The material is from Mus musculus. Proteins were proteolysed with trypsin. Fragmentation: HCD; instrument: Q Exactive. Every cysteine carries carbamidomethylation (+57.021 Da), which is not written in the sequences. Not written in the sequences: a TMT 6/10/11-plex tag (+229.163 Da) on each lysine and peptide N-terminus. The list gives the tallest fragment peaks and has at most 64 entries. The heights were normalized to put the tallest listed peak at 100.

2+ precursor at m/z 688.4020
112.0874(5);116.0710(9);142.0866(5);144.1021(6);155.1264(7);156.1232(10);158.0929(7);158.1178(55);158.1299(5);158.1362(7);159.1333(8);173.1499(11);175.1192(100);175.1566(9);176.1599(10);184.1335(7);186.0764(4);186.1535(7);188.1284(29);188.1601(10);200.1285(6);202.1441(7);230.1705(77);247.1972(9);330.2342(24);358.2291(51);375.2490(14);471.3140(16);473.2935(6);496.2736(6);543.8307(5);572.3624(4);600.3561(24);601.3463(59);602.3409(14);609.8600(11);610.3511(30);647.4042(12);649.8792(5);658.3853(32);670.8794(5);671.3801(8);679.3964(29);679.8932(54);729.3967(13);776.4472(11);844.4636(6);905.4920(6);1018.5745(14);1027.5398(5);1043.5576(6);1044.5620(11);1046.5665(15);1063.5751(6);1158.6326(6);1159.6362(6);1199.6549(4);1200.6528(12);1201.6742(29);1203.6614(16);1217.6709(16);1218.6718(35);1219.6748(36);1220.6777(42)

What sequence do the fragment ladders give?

Converting the precursor at m/z 688.4020 (2+) to neutral mass gives 1374.789 Da.

y ladder, read from the C-terminal end, beginning with water plus a proton (19.018):
y1 175.1192: +156.1014 = R
y3 647.4042: +472.2850 = perhaps D + K(+229.16) (order unknown)
y4 776.4472: +129.0430 = E
y5 905.4920: +129.0448 = E
y6 1018.5745: +113.0825 = L/I
From the last y ion up to MH+: 357.22 = Q with the terminal +229.16

b series (read from the N-terminus; start 1.007, a proton):
b1 358.2291: +357.2218 = Q with the terminal +229.16
b2 471.3140: +113.0849 = L/I
b3 600.3561: +129.0421 = E
b4 729.3967: +129.0406 = E
b6 1201.6742: +472.2775 = perhaps D + K(+229.16) (order unknown)
From: last b ion; to: whole peptide (MH+ - H2O); difference: 156.11 = R

Result: QLEE<472.2775>R, incomplete where a mass is shown. Each L may be isoleucine.

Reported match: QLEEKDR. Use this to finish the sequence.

K(tmt)D weighs 472.285, for the gap of 472.2775.
Whole peptide: calculated 1374.787 Da, measured 1374.789.

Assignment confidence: 99%
Explained peaks: 175.12 = y1; 230.17 = tag ion; 601.35 = b6^2+; 679.89 = parent-17^2+; 358.23 = b1; 1201.67 = b6; 679.40 = parent-18^2+; 330.23 = a1; 600.36 = b3; 471.31 = b2; 1018.57 = y6; 729.40 = b4; 647.40 = y3; 776.45 = y4; 158.09 = y1-17; 473.29 = internal KD; 905.49 = y5; 543.83 = b5^2+; 112.09 = imm(R-17); 572.36 = a3